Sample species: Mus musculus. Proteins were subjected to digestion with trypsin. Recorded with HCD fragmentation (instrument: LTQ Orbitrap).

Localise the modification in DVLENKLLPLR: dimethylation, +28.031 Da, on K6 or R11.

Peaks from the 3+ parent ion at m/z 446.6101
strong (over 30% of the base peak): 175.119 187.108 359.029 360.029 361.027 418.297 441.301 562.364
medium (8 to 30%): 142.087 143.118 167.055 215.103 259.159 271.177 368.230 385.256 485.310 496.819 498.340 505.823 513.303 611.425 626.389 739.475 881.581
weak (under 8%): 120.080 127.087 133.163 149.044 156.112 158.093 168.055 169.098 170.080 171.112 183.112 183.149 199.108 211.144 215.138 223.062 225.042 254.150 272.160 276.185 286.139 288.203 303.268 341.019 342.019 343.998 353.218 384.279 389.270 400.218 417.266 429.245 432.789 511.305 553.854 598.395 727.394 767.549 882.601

For y1 at 175.119, y3 at 385.256 and y5 at 611.425, K6 gives a match and placement on R11 gives none. The site is K6, that is, DVLENK[+28.0313]LLPLR.

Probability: 0.90
Peak annotations:
* 158.09 = y1-17
* 175.12 = y1
* 183.15 = LP-28 internal
* 187.11 = a2
* 211.14 = LP internal
* 215.10 = b2
* 271.18 = y2-17
* 288.20 = y2
* 368.23 = y3-17
* 384.28 = y6^2
* 385.26 = y3
* 400.22 = ENK[+28.0313] internal
* 432.79 = y7-17^2
* 441.30 = y7^2
* 496.82 = y8-18^2
* 498.34 = y4
* 505.82 = y8^2
* 513.30 = LENK[+28.0313] internal
* 553.85 = y9-17^2
* 562.36 = y9^2
* 611.43 = y5
* 727.39 = b6
* 767.55 = y6